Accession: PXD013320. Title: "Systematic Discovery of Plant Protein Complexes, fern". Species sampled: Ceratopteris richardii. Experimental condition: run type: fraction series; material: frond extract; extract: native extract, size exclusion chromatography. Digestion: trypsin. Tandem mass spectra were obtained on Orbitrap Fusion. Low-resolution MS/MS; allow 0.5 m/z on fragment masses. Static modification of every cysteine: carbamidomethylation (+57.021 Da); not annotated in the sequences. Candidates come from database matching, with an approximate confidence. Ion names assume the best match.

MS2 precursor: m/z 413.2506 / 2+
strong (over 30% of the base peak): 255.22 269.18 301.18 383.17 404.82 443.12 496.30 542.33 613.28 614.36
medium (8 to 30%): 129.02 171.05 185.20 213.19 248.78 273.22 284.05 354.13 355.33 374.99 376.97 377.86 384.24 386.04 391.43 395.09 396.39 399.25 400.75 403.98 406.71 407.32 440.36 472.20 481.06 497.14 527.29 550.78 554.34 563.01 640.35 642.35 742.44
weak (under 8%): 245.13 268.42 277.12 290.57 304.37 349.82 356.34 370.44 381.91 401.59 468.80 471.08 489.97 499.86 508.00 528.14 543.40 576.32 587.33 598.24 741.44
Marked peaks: 386.04 y4, 443.12 y5, 542.33 y6, 613.28 y7, 213.19 b2, 284.05 b3, 383.17 b4, 440.36 b5, 576.32 b7-H2O, 185.20 a2, 384.24 b4 iso1, 543.40 y6 iso1, 614.36 y7 iso1
Top hit: VIAVGPGGR (secure)
Calculated monoisotopic mass: 824.4868 Da
Precursor error: -0.2 ppm
Matched intensity: 39%
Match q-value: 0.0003
Source protein: Protein groES (KP509_20G013200, A0A8T2SG76)
Observed mass: 824.487 Da
Residues the ladder does not order: V1-I2, P6-R9